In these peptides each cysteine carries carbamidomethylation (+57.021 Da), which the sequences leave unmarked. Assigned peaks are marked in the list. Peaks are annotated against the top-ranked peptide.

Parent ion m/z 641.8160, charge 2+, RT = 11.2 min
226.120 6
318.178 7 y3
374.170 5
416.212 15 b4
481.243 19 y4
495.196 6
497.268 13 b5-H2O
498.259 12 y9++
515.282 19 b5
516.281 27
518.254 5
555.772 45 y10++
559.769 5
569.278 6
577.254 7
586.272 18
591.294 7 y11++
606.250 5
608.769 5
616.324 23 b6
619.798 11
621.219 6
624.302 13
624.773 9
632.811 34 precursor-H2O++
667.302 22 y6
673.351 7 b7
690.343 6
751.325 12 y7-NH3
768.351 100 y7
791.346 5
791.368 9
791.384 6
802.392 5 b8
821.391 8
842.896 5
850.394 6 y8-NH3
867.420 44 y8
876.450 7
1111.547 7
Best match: TADKVTGEYNGK
ID confidence: 99%
PTMs: none; Molecular formula: C54H87N15O21; Error: -2.1 ppm; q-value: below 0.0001; Residues the ladder does not order: N10-K12

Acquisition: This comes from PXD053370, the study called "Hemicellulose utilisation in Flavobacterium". Sample: Flavobacterium sp. F52. Conditions of this sample: strain: DSM2064 (UW101); material: whole cells; medium: minimal A medium with glucose. The proteins were cleaved with trypsin. Instrument used: Orbitrap Fusion.